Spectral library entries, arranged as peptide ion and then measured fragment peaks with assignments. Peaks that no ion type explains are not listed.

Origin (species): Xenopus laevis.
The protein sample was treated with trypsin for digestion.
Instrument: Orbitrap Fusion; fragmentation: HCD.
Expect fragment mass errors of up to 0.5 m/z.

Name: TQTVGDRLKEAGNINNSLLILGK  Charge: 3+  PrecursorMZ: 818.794
[
129.10 <7909> y1-H2O,
147.11 <4645> y1,
204.12 <7914> y2,
213.13 <2319> b2-NH3,
230.08 <5951> b2,
317.23 <3364> y3,
430.25 <3699> y4 or b4,
743.28 <2607> y7,
770.27 <2292> b22³⁺,
813.12 <4628> precursor-H2O³⁺,
857.35 <3824> y8,
956.56 <3595> b18²⁺,
971.37 <7673> y9,
985.03 <3431> y18²⁺,
1004.24 <4262> b19-H2O²⁺ or y19-H2O²⁺,
1013.20 <6251> y19²⁺ or b19²⁺,
1062.67 <5105> y20²⁺,
1069.77 <3285> b20²⁺,
1113.27 <9999> y21²⁺
]
P(correct): 0.99